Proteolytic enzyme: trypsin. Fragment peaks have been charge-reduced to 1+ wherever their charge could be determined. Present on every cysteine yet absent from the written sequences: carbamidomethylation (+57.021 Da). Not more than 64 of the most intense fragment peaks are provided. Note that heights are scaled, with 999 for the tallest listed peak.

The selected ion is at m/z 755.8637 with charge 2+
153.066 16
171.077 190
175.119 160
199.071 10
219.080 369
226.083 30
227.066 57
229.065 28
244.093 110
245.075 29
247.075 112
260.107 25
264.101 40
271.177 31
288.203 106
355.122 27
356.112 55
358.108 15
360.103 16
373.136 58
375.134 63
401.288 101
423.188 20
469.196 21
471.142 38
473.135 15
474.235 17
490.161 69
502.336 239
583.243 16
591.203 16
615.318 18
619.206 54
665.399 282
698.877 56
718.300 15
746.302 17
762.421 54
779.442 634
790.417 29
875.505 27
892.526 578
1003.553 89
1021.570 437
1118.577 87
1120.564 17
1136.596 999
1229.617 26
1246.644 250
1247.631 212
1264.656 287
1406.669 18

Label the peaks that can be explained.
175.119: y1 +R; 288.203: y2 +I; 401.288: y3 +I; 502.336: y4 +T; 665.399: y5 +Y; 779.442: y6 +N; 892.526: y7 +L; 1021.570: y8 +E; 1136.596: y9 +D; 1264.656: y10 +Q; 247.075: b2 +DM; 375.134: b3 +Q; 490.161: b4 +D; 619.206: b5 +E; 271.177: y2-NH3; 762.421: y6-NH3; 875.505: y7-NH3; 1003.553: y8-H2O; 1118.577: y9-H2O; 1246.644: y10-H2O; 1247.631: y10-NH3; 229.065: b2-H2O; 358.108: b3-NH3; 473.135: b4-NH3; 219.080: a2; 227.066: int. DE-H2O; 244.093: int. QD; 245.075: int. DE; 260.107: int. MQ; 373.136: int. QDE

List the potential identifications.
DMQDELNYTIIR [99%]

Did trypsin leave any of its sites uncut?
Zero missed sites.